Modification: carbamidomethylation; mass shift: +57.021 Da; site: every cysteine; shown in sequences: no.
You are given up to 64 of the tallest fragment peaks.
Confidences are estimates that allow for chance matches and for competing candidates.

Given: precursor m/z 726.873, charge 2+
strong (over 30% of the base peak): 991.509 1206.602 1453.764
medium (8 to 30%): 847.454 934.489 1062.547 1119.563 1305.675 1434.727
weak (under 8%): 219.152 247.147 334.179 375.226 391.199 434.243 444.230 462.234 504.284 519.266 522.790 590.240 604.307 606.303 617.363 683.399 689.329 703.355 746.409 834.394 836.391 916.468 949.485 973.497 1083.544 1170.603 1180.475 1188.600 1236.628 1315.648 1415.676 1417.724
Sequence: FVSGAGSTEIELSR (99%)
Modified residues: none | Explained intensity: 59% | Bonds covered: 10 of 13 | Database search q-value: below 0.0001 | Precursor neutral mass: 1451.731 Da
Assignments: a2 at 219.15, b2 at 247.15, b3 at 334.18, b4 at 391.20, a5 at 434.24, b5-H2O at 444.23, b5 at 462.23, y4 at 504.28, b6 at 519.27, b7 at 606.30, y5 at 617.36, b8-H2O at 689.33, y6 at 746.41, b9 at 836.39, y7 at 847.45, y8-H2O at 916.47, y8 at 934.49, b10 at 949.49, y9-H2O at 973.50, y9 at 991.51, y10 at 1062.55, y11 at 1119.56, y12-H2O at 1188.60, y12 at 1206.60, y13 at 1305.68

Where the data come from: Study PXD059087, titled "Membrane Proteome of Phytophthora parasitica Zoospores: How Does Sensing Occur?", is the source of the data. Sample from Phytophthora nicotianae. Conditions of this sample: material: zoospore flagella membrane fraction; time: zoospore stage; medium: V8 liquid medium, then 2% water agar for 7 days, zoospores released in water; extract: membrane-enriched (Mem-PER), SDS-PAGE gel band in-gel tryptic digest. Digested with trypsin. MS used: timsTOF Pro.